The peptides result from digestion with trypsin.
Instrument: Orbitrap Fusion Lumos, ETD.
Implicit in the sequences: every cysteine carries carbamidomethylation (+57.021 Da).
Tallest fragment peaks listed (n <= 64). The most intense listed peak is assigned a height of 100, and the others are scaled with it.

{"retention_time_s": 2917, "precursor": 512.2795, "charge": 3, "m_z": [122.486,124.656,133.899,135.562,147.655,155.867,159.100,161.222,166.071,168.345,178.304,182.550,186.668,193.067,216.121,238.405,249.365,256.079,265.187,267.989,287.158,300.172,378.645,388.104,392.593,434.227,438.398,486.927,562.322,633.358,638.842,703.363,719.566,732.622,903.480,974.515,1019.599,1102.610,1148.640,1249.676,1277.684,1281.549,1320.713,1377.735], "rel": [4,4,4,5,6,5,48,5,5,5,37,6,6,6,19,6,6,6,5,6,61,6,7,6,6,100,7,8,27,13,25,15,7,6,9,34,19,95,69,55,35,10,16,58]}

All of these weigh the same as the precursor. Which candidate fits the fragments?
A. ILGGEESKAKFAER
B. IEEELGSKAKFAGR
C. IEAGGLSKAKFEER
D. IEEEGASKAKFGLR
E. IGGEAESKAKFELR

B

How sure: very strong
Annotated peaks: z(4) = 434.227 | c(10) = 1102.610 | z(11)+H = 1148.640 | z(3) = 287.158 | c(13) = 1377.735 | c(11) = 1249.676 | z(1) = 159.100 | z(12)+H = 1277.684 | c(9) = 974.515 | z(5) = 562.322 | z(12)++ = 638.842 | z(2) = 216.121 | z(10)+H = 1019.599 | c(12) = 1320.713 | z(13)++ = 703.363 | z(6) = 633.358 | c(8) = 903.480